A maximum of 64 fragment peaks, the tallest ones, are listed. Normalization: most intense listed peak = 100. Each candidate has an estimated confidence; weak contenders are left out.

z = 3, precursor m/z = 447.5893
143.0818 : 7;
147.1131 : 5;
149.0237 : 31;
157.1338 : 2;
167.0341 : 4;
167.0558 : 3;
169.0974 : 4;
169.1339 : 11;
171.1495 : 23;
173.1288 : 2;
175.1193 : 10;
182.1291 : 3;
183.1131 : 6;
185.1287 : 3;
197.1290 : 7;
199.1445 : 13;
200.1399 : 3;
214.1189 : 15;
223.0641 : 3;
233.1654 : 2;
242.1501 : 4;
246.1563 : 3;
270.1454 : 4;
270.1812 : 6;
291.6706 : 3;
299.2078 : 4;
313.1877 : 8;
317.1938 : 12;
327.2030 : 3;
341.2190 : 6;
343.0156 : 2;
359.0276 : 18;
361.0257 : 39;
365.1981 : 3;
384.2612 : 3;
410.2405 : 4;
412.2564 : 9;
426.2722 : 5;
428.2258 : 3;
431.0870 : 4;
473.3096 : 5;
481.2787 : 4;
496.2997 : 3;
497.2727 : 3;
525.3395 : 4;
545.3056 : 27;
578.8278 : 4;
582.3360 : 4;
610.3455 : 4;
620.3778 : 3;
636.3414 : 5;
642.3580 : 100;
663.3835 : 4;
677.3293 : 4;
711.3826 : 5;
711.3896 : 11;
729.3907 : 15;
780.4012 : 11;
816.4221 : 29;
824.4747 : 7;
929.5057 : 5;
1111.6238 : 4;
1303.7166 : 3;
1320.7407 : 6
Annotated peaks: 642.3580 y6, 816.4221 y8, 545.3056 y5, 171.1495 a2, 729.3907 y7, 214.1189 int. AAA, 199.1445 b2, 317.1938 y3, 169.1339 int. PV-28, 175.1193 y1, 412.2564 b5, 313.1877 int. VAAA, 197.1290 int. PV, 143.0818 int. AA, 270.1812 b3, 341.2190 b4, 929.5057 y9, 711.3826 y7-18, 525.3395 b6, 242.1501 int. VAA, 246.1563 y2, 327.2030 int. AAAL, 384.2612 a5, 185.1287 int. AL, 428.2258 y4-18, 365.1981 y7^2+, 157.1338 int. AL-28
Sequence: VVAAALSSPVEAAR
Confidence in the match: confident
Modifications: none
Monoisotopic mass: 1339.7460 Da
Share of listed intensity explained: 58%
Backbone bonds with an ion: 11 of 13
Observed mass: 1339.746 Da

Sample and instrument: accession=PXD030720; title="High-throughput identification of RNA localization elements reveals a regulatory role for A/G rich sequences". The sample under study is from Mus musculus. The study identifies RNA sequence elements in mouse 3′ UTRs that direct transcripts to neurites, using a massively parallel reporter assay in neuronal cell lines. Proteins binding the identified localization elements were found by pull-down with desthiobiotinylated RNA probes from lysates of differentiated CAD or N2a cells, followed by LC-MS/MS. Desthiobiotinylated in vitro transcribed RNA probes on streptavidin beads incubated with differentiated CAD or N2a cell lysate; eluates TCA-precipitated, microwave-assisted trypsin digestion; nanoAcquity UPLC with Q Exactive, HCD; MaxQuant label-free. The sample: material: RNA pull-down eluate from differentiated neuronal cell lysate; extract: desthiobiotinylated RNA affinity purification. Protein cleavage by trypsin. MS instrument: Q Exactive HF. Multiply charged fragments may be listed at their singly charged m/z, since the data were charge-deconvoluted.